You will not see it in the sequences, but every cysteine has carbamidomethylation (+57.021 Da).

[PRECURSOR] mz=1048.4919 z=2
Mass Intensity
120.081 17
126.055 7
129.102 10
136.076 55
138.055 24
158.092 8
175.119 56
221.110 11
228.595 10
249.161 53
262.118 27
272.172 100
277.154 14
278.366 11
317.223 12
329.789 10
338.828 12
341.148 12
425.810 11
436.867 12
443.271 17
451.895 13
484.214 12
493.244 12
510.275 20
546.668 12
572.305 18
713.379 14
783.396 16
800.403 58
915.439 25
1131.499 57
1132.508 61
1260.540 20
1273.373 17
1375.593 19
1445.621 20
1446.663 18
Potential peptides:
1. YLFGGLANESEDSNNNVPR (confidence 99%)
Modifications: none
Chemical formula: C89H134N26O33
Calculated mass: 2094.9607 Da
Precursor mass error: +4.1 ppm
Explained intensity: 65%
Bonds covered: 9 of 18
Protein: Host cell factor 2 (HCFC2, Q9Y5Z7)
Ions assigned:
| m/z | ion |
|---|---|
| 175.119 | y_1 |
| 272.172 | y_2 |
| 713.379 | y_6 |
| 800.403 | y_7 |
| 915.439 | y_8 |
| 1131.499 | y_10 |
| 1260.540 | y_11 |
| 1445.621 | y_13 |
| 277.154 | b_2 |
| 158.092 | y_1-NH3 |
| 249.161 | a_2 |
| 262.118 | int(FGG) |
| 120.081 | immonium F |
| 136.076 | immonium Y |
| 1132.508 | y_10 iso1 |

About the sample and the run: The sample was taken from Homo sapiens. Frag. method: HCD.